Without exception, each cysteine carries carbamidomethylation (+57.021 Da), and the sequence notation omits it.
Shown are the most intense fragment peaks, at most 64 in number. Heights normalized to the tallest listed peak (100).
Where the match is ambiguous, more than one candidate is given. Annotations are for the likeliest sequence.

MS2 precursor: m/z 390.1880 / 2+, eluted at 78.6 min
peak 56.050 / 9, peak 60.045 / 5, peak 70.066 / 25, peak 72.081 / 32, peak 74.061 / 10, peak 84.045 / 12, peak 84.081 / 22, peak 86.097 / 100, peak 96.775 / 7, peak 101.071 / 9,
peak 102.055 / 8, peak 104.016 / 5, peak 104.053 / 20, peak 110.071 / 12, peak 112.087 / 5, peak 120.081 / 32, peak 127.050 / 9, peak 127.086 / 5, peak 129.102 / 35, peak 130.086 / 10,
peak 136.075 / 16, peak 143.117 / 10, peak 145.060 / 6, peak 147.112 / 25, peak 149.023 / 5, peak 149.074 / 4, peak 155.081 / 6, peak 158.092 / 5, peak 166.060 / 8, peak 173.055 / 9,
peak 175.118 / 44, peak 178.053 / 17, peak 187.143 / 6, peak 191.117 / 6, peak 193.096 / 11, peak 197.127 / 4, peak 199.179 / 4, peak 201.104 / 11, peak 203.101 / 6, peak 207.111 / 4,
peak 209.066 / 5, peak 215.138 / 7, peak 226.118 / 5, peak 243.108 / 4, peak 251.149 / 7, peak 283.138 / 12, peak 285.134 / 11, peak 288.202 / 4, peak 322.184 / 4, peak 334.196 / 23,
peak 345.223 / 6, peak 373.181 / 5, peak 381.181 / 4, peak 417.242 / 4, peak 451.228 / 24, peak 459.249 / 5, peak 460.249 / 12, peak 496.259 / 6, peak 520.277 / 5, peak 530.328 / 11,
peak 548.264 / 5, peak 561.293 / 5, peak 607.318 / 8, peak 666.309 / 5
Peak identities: 175.118 -> y_1 +R, 451.228 -> y_3 +FE, 607.318 -> y_5 +GV, 173.055 -> b_2 +GD, 158.092 -> y_1-NH3, 145.060 -> a_2, 381.181 -> precursor-H2O++, 72.081 -> Imm-V, 84.045 -> Imm-E-H2O, 102.055 -> Imm-E, 112.087 -> Imm-R-NH3, 120.081 -> Imm-F
Peptide: GDGVFER (moderate)
Neutral mass: 778.361 Da

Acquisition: Conditions of this sample: organism: Synechococcus; treatment: cyanophage infection. enzyme=trypsin. MS instrument: Q Exactive | fragmentation: HCD.